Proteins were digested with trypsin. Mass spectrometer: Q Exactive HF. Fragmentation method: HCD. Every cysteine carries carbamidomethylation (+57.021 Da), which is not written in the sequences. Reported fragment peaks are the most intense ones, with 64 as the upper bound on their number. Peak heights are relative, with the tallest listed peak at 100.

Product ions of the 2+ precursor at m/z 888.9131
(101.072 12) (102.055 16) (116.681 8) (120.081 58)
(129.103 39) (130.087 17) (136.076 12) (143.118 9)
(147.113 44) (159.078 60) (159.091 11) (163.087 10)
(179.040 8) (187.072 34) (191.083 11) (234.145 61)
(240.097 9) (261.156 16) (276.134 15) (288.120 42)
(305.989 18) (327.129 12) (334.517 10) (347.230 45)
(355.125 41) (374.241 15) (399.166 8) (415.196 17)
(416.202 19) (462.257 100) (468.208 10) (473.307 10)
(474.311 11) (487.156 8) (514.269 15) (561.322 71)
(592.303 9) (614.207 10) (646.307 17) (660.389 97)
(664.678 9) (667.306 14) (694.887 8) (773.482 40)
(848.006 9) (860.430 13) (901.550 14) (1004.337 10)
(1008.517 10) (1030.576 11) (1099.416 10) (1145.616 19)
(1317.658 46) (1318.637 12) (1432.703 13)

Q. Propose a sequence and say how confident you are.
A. TGEGDGDDEQIVVDLSK, 0.99

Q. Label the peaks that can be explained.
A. 147.113 y1+ | 234.145 y2+ | 347.230 y3+ | 462.257 y4+ | 561.322 y5+ | 660.389 y6+ | 773.482 y7+ | 901.550 y8+ | 1030.576 y9+ | 1145.616 y10+ | 1317.658 y12+ | 1432.703 y13+ | 159.078 b2+ | 288.120 b3+ | 1004.337 b10+ | 129.103 y1-H2O+ | 130.087 y1-NH3+ | 327.129 b4-H2O+ | 614.207 b7-H2O+ | 1099.416 b11-H2O+ | 187.072 GE internal | 101.072 Imm-Q | 102.055 Imm-E

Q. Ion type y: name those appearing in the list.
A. y1, y2, y3, y4, y5, y6, y7, y8, y9, y10, y12 and y13.

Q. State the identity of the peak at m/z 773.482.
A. It is y7+ at m/z 773.482: the last 7 residues (IVVDLSK), charge 1+.